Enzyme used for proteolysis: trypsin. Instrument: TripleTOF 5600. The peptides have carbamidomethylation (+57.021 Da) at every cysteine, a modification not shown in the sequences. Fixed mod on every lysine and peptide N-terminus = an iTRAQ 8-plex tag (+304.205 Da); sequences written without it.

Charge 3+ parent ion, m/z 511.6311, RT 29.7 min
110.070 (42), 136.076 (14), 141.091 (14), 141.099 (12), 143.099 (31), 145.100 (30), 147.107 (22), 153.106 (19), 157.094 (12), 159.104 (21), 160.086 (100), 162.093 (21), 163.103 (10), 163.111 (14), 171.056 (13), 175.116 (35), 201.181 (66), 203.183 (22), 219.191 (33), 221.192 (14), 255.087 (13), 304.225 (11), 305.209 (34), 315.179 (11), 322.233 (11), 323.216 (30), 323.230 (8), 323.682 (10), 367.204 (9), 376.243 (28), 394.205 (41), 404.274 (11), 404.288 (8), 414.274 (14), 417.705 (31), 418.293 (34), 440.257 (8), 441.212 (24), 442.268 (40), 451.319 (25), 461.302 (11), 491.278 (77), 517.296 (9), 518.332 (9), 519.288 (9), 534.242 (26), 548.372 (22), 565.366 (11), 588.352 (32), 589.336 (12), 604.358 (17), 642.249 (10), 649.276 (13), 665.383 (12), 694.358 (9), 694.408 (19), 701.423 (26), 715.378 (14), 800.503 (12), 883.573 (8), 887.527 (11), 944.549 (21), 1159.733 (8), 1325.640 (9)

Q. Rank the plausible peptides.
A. HFGSVIAQTIR
Chance of being right: 0.99
Alternatives: -

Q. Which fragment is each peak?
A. immonium H = 110.070, y1+ = 175.116, whole tag = 305.209, b3++ = 323.682, b4++ = 367.204, a1+ = 414.274, b1+ = 442.268, y5+ = 588.352, b2+ = 589.336, y6+ = 701.423, b4-H2O+ = 715.378, y7+ = 800.503, y8+ = 887.527, y9+ = 944.549

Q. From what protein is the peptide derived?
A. FAS-associated factor 1 (Faf1, P54731), residues 430 to 440.

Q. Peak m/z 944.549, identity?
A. The m/z 944.549 peak is y9+, meaning the last 9 residues (GSVIAQTIR), charge 1+.